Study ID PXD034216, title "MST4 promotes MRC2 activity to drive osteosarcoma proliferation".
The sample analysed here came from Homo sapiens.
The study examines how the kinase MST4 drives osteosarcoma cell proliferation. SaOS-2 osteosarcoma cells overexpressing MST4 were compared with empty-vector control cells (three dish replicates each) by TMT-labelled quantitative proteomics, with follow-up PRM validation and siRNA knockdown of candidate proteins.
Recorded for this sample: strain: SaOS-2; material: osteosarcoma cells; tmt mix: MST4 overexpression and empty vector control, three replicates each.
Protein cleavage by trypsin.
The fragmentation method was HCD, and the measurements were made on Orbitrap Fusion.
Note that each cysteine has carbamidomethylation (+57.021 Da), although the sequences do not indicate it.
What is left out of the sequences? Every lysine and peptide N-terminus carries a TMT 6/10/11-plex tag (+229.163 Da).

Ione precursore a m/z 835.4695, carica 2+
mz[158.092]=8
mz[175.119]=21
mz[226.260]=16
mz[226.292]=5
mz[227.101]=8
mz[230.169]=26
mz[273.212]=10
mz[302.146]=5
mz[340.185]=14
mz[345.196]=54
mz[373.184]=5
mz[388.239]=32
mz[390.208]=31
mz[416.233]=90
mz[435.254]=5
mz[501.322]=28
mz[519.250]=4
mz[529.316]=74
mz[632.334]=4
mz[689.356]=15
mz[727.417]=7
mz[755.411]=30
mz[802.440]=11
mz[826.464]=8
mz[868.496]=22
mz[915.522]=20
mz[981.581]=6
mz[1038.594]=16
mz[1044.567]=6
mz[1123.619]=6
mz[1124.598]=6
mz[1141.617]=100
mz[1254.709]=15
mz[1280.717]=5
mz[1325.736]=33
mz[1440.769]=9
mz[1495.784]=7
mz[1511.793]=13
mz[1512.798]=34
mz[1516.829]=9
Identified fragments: 175.12 [y1 +R] | 390.21 [y4 +AGS] | 519.25 [y5 +E] | 632.33 [y6 +L] | 689.36 [y7 +G] | 802.44 [y8 +L] | 915.52 [y9 +L] | 1044.57 [y10 +E] | 1141.62 [y11 +P] | 1254.71 [y12 +L] | 1325.74 [y13 +A] | 345.20 [b1 +D] | 416.23 [b2 +A] | 529.32 [b3 +L] | 755.41 [b5 +PE] | 868.50 [b6 +L] | 981.58 [b7 +L] | 1038.59 [b8 +G] | 1280.72 [b10 +LE] | 158.09 [y1-NH3] | 302.15 [y3-NH3] | 373.18 [y4-NH3] | 1124.60 [y11-NH3] | 388.24 [a2] | 501.32 [a3] | 727.42 [a5] | 826.46 [precursor-H2O(2+)] | 227.10 [int. PE] | 340.19 [int. LPE] | 230.17 [intact tag]
Top candidate: DALPELLGLEAGSR (prob. 0.99)
Formula: C70[13C]4H125N18[15N]O24
Monoisotopic mass: 1668.9249 Da
Mass error: -0.3 ppm
Backbone bonds with an ion: 11 of 13
Protein: Ribosome biogenesis protein SLX9 homolog (SLX9, Q9NSI2)
Residues: 149-162
Taxon: Homo sapiens
Residues whose order the peaks leave open: A11-S13